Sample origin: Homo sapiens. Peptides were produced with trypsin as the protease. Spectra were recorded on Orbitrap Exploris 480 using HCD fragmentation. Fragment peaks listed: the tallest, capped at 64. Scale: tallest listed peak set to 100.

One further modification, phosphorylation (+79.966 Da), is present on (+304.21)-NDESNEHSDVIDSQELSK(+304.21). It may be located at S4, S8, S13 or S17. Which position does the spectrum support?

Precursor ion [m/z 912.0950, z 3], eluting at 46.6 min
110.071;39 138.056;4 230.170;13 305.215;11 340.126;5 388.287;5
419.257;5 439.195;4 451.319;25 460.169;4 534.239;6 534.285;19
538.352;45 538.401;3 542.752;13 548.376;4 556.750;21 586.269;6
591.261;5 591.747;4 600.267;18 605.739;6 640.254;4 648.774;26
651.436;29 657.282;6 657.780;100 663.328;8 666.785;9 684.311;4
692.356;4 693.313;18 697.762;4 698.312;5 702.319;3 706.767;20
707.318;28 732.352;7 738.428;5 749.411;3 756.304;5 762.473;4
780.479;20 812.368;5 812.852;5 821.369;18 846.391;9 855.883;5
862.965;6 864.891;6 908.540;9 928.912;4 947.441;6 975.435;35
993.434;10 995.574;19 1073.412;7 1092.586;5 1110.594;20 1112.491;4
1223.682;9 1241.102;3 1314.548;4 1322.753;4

(+304.21)-NDES(+79.97)NEHSDVIDSQELSK(+304.21), modified at S4. What is seen for b7++ at 605.739 and b6 at 1073.412 fits S4 and does not fit S8. Ion(s) b9++ at 706.767, y6 at 995.574 and y7 at 1110.594: match for S4, no match for S13. y2 at 538.352, y3 at 651.436 and y7 at 1110.594: consistent with S4, not with S17.

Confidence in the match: very strong
Labelled peaks: 451.32 -> y1; 538.35 -> y2; 651.44 -> y3; 780.48 -> y4; 908.54 -> y5; 995.57 -> y6; 1110.59 -> y7; 1223.68 -> y8; 1322.75 -> y9; 419.26 -> b1; 534.29 -> b2; 663.33 -> b3; 1073.41 -> b6; 605.74 -> b7++; 706.77 -> b9++; 756.30 -> b10++; 812.85 -> b11++; 762.47 -> y4-H2O; 1092.59 -> y7-H2O; 732.35 -> b4-H3PO4; 846.39 -> b5-H3PO4; 975.44 -> b6-H3PO4; 1112.49 -> b7-H3PO4; 556.75 -> b7-H3PO4++; 600.27 -> b8-H3PO4++; 640.25 -> b8-H2O++; 1314.55 -> b9-H3PO4; 657.78 -> b9-H3PO4++; 697.76 -> b9-H2O++; 707.32 -> b10-H3PO4++; 821.37 -> b12-H3PO4++; 864.89 -> b13-H3PO4++; 928.91 -> b14-H3PO4++; 993.43 -> b15-H3PO4++; 340.13 -> int. HSD; 439.20 -> int. HSDV; 460.17 -> int. DSQE; 110.07 -> H immonium; 305.22 -> intact tag